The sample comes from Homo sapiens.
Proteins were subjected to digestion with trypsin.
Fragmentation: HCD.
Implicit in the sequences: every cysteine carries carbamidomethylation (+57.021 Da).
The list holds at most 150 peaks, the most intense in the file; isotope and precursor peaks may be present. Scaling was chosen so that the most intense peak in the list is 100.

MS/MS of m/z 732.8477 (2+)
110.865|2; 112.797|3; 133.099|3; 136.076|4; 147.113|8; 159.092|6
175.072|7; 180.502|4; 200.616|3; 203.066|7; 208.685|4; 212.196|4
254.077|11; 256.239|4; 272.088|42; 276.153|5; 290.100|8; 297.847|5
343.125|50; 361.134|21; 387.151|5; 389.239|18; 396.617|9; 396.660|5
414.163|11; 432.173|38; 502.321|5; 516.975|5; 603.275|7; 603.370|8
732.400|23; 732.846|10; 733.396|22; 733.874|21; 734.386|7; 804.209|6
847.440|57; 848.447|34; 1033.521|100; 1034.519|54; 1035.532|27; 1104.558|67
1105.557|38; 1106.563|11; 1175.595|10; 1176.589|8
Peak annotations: 1033.521 y8, 1104.558 y9, 847.440 y7, 1034.519 y8 M+1, 343.125 b4-H2O, 272.088 b3-H2O, 1105.557 y9 M+1, 432.173 b5, 848.447 y7 M+1, 361.134 b4, 389.239 y3, 414.163 b5-H2O, 1106.563 y9 M+2, 732.846 prec++, 1175.595 y10, 290.100 b3, 1176.589 y10 M+1, 147.113 y1, 603.370 y5, 175.072 a2, 203.066 b2, 159.092 immonium W, 502.321 y4, 276.153 y2
Matches: {"N(deam)SSAAWDETLLEK": "99%"}
Modifications: deamidation on N1 | Elemental formula: C63H97N15O25 | Error: +1.9 ppm | Share of listed intensity explained: 77% | Organism: Homo sapiens | Neutral mass: 1463.681 Da | Stretches of unproven order: N1-S2, D7-E8